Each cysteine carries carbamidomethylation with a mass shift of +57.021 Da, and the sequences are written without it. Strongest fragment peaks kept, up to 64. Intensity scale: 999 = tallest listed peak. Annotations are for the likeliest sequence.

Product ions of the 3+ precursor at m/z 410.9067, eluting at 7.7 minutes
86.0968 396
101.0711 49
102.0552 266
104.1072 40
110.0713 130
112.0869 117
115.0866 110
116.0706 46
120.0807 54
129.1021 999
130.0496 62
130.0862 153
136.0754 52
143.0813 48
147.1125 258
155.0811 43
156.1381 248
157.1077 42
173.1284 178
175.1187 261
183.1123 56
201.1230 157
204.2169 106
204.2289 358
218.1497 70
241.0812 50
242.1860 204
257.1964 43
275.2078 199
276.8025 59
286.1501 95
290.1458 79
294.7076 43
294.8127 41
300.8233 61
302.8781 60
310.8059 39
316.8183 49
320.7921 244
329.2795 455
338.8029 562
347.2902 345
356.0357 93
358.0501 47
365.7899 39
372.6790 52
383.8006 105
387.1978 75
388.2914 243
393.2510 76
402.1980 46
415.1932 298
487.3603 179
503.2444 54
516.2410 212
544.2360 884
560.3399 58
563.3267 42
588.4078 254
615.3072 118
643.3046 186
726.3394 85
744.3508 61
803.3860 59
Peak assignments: {"147.1125": "y_1", "275.2078": "y_2", "388.2914": "y_3", "487.3603": "y_4", "588.4078": "y_5", "294.7076": "y_5^2", "286.1501": "b_2", "415.1932": "b_3", "544.2360": "b_4", "643.3046": "b_5", "744.3508": "b_6", "372.6790": "b_6^2", "129.1021": "y_1-H2O", "130.0862": "y_1-NH3", "257.1964": "y_2-H2O", "726.3394": "b_6-H2O", "387.1978": "a_3", "516.2410": "a_4", "615.3072": "a_5", "86.0968": "imm. L/I", "102.0552": "imm. E", "112.0869": "imm. R-NH3"}
Candidate: REQ[+0.9840]EVTVLKK, confident, 99%
Modified residues: deamidation on Q3; Formula: C53H95N15O18; Cleavages seen: 8 of 9; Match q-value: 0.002; Protein: Myosin-11 (Myh11, O08638); Residues: 1172-1181; Organism: Mus musculus; Neutral mass: 1229.698 Da

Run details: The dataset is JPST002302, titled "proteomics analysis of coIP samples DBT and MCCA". This one is from Mus musculus. Experimental condition: treatment: IgG control pull-down. Proteolytic enzyme: trypsin. Instrument: Q Exactive, HCD.